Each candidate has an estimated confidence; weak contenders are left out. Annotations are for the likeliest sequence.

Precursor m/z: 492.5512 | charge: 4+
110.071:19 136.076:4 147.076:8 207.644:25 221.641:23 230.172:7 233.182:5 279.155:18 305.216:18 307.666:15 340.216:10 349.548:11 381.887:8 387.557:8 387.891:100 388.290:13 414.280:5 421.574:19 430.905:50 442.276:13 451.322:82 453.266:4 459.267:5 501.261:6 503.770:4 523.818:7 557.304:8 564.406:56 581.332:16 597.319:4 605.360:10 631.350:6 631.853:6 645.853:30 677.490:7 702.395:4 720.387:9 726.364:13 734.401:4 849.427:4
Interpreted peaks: {"451.322": "y1", "564.406": "y2", "677.490": "y3", "442.276": "b1", "221.641": "b1++", "557.304": "b2", "279.155": "b2++", "307.666": "b3++", "523.818": "b4++", "349.548": "b4+++", "581.332": "b5++", "387.891": "b5+++", "645.853": "b6++", "430.905": "b6+++", "702.395": "b7++", "414.280": "a1", "605.360": "internal DGK(tmtpro)", "720.387": "internal DGK(tmtpro)D", "734.401": "internal GK(tmtpro)DE", "110.071": "Imm-H", "305.216": "intact tag"}
Ranked matches:
- (tmtpro)-HDGK(tmtpro)DEIIK(tmtpro) | 0.99
Mods: a TMTpro tag on the N-terminus, a TMTpro tag on K4 and a TMTpro tag on K9 | Matched intensity: 76% | Protein: Cytoplasmic FMR1-interacting protein 1 (CYFIP1, Q7L576) | Position in protein: 1189-1197 | Protein's organism: Homo sapiens | Order taken from the database: none

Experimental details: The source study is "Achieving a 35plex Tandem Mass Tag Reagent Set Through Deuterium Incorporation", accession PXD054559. Species sampled: Homo sapiens. Sample conditions: material: cells. Digestion enzyme: trypsin. The spectra were recorded with HCD fragmentation.